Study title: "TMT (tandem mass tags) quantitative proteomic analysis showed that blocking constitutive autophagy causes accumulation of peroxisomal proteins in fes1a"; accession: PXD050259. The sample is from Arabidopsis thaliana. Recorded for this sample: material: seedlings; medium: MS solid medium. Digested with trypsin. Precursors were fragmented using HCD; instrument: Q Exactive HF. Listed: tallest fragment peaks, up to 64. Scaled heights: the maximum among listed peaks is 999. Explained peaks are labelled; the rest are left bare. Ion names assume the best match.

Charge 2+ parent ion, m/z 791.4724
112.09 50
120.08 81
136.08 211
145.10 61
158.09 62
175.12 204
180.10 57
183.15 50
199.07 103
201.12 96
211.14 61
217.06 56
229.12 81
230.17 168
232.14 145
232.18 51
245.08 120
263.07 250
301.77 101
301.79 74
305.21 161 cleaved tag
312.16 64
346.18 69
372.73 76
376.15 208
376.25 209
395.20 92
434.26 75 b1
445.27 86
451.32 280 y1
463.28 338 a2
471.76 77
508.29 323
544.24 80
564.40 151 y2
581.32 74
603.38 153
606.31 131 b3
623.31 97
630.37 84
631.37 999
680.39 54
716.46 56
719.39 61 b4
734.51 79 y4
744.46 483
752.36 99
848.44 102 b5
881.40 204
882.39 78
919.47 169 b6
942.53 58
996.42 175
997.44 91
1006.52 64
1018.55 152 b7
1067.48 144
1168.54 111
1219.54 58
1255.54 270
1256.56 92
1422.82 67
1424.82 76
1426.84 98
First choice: (+304.21)-EGDIEAVLK(+304.21)
Estimated confidence: confident
Modified residues: a TMTpro tag on the N-terminus and a TMTpro tag on K9 | Theoretical neutral mass: 1580.9271 Da | Mass error: +2.0 ppm | Intensity explained: 19% | Cleavages seen: 7 of 8 | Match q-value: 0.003 | Neutral mass: 1580.930 Da | Order not shown by the fragments: G2-D3
Probable second peptide in the scan: (+304.21)-ASPALM(+15.99)DLSTADEEDLYGR, charge 3, m/z 792.06; its peaks: y1 175.12, y2 232.14, y3 395.20, y4 508.29, y5 623.31, b4 631.37, b5 744.46, y6 752.36, y7 881.40, y8 996.42, b7 1006.52, y11 1255.54